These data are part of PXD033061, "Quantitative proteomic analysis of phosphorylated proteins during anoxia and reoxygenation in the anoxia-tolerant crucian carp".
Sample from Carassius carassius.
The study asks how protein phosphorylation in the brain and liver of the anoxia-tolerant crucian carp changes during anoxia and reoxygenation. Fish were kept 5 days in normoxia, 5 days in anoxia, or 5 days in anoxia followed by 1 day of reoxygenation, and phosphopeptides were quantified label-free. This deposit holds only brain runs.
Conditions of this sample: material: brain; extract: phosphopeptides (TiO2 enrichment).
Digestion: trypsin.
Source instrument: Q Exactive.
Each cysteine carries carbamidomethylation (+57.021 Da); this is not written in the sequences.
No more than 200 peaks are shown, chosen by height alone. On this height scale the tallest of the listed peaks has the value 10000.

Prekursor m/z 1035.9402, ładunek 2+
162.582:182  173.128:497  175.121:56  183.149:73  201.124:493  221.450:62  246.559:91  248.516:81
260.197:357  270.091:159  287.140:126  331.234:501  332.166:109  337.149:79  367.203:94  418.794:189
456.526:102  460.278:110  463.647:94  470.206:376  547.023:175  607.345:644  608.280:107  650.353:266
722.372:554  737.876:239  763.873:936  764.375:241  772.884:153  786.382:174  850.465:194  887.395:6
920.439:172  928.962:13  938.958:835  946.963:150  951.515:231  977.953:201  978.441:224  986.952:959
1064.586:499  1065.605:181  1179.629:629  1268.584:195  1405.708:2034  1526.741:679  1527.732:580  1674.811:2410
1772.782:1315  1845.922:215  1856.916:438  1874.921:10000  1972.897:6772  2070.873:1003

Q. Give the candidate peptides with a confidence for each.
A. SLMS[Phospho]S[Phospho]PEDLTKDFEALK (almost certain, 99%)

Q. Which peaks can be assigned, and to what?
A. a2 (173.128), b2 (201.124), y2 (260.197), y3 (331.234), b3 (332.166), y4 (460.278), y5 (607.345), y6 (722.372), y13-H3PO4 2+ (737.876), y7 (850.465), y8 (951.515), p-H3PO4 2+ (986.952), y9 (1064.586), y10 (1179.629), y12 (1405.708), y15-H3PO4 (1772.782), p (2070.873)